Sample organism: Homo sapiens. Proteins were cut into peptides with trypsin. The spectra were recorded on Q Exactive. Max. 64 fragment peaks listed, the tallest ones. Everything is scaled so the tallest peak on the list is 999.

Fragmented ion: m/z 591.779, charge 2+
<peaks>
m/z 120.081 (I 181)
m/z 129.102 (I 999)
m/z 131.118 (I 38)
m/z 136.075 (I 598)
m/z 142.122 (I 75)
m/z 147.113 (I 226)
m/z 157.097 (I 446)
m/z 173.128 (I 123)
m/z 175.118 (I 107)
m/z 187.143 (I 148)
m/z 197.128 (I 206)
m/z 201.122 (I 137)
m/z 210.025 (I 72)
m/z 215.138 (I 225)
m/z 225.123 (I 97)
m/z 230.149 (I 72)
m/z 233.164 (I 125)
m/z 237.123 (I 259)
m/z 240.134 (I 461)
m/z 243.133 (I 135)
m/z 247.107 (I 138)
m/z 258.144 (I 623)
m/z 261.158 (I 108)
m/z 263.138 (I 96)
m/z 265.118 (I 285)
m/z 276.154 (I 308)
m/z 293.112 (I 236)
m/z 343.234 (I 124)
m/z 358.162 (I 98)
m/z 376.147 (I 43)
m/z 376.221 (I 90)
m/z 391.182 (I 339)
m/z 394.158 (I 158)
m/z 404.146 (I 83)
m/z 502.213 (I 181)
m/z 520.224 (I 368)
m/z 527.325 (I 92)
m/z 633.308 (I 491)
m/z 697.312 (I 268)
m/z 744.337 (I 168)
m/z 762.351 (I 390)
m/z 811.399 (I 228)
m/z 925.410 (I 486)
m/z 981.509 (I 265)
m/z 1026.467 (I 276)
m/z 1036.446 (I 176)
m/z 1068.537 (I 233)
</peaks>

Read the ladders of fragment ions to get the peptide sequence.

Precursor (2+) at m/z 591.779: neutral mass 1181.543 Da.

The y series goes from the C-terminus, and its starting value is water plus a proton (19.018):
y1 147.113: +128.095 = K
y2 276.154: +129.041 = E
y3 391.182: +115.028 = D
y4 520.224: +129.042 = E
y5 633.308: +113.084 = L/I
y6 762.351: +129.043 = E
y7 925.410: +163.059 = Y
y8 1026.467: +101.057 = T
What remains between the final y ion and the whole peptide (MH+)? 156.08 = maybe R, or G + V; order not shown

b series, read from the N-terminus, beginning at a proton (1.007):
b ion 157.097: +156.090 = maybe R, or G + V; order not shown
b ion 258.144: +101.047 = T
b ion 1036.446: +778.302 = residues not identified by this step
What is left from the last b ion to MH+ less water: 128.09 = K

That gives (156.090 Da)TYELEDEK; these steps do not settle the rest. L is written for L/I.

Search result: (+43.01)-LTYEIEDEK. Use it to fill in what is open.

156.090 = (+43.01)-L (calculated 156.090)
Total: 1181.545 Da calculated, 1181.543 Da from the precursor.

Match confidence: very likely, 90%
Fragment ions:
m/z 129.10: a(1)
m/z 136.08: Imm-Y
m/z 147.11: y(1)
m/z 157.10: b(1)
m/z 215.14: int(EI-CO)
m/z 225.12: int(EI-H2O)
m/z 230.15: a(2)
m/z 237.12: int(TY-CO)
m/z 240.13: b(2)-H2O
m/z 243.13: int(EI)
m/z 247.11: int(TY-H2O)
m/z 258.14: b(2)
m/z 265.12: int(TY)
m/z 276.15: y(2)
m/z 293.11: int(YE)
m/z 358.16: int(IED)
m/z 376.15: int(TYE-H2O)
m/z 391.18: y(3)
m/z 394.16: int(TYE)
m/z 502.21: y(4)-H2O
m/z 520.22: y(4)
m/z 633.31: y(5)
m/z 744.34: y(6)-H2O
m/z 762.35: y(6)
m/z 925.41: y(7)
m/z 1026.47: y(8)
m/z 1036.45: b(8)